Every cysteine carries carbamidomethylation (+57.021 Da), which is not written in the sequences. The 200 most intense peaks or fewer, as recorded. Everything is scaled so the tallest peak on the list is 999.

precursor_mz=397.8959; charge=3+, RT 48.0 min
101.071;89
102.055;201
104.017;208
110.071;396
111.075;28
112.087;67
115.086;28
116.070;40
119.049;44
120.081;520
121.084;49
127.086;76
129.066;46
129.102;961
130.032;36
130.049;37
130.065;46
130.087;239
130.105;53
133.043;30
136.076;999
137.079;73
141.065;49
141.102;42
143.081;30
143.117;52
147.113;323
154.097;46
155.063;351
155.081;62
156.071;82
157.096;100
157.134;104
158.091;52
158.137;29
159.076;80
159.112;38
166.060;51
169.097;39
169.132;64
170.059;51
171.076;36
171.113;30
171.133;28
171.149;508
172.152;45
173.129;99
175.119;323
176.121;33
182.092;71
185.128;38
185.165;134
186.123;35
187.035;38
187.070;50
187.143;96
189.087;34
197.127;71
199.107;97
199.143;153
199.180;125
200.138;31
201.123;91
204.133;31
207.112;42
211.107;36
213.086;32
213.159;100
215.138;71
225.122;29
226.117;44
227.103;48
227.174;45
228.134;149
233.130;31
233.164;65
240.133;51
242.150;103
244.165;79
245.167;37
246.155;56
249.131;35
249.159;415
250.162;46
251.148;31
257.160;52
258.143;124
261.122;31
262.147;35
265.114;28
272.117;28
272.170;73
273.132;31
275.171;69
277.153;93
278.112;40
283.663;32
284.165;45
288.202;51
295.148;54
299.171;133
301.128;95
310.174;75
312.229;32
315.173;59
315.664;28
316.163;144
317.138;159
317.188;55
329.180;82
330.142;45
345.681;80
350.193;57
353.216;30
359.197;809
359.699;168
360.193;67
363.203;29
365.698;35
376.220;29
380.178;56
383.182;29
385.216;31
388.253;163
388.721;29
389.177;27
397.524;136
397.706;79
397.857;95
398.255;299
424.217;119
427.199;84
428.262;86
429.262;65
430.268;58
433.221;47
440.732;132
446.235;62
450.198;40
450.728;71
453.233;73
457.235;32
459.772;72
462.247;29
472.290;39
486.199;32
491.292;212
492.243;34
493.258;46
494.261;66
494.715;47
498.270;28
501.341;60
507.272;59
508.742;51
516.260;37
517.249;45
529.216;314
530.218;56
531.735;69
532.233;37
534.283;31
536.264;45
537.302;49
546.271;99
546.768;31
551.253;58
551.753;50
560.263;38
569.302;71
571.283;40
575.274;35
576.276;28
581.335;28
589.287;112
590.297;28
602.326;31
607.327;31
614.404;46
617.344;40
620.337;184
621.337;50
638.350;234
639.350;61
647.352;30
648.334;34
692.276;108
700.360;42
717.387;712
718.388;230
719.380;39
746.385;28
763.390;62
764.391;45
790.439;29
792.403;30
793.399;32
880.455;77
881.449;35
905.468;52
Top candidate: VVLYPETSRK 0.99
PTMs: none; Bonds covered: 6 of 9; Protein: Torsin-4A (Tor4a, Q8BH02); Position in protein: 94-103; Residues the ladder does not order: T7-R9
Annotated peaks: 102.055 -> imm. E; 112.087 -> imm. R-NH3; 129.102 -> y1-H2O; 130.087 -> y1-NH3; 136.076 -> imm. Y; 137.079 -> imm. Y isotope; 147.113 -> y1; 171.149 -> a2; 172.152 -> a2 isotope; 199.143 -> b2; 312.229 -> b3; 350.193 -> y6-H2O(2+); 359.197 -> y6(2+); 359.699 -> y6(2+) isotope; 376.220 -> internal-VLY; 440.732 -> y7(2+); 491.292 -> y4; 571.283 -> internal-PETSR; 602.326 -> y5-H2O; 620.337 -> y5; 621.337 -> y5 isotope; 700.360 -> y6-NH3; 717.387 -> y6; 718.388 -> y6 isotope; 880.455 -> y7
Likely co-fragmented peptide: FRELAEEAAR/3 at m/z 397.88, with 175.119 -> y1; 246.155 -> y2; 433.221 -> b3; 446.235 -> y4; 575.274 -> y5; 617.344 -> b5; 746.385 -> b6

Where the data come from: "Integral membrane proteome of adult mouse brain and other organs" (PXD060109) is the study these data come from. Sample from Mus musculus. Sample conditions: genotype: wild type; material: lung; extract: integral membrane fraction (carbonate-extracted); time: adult. The proteins had been digested by trypsin.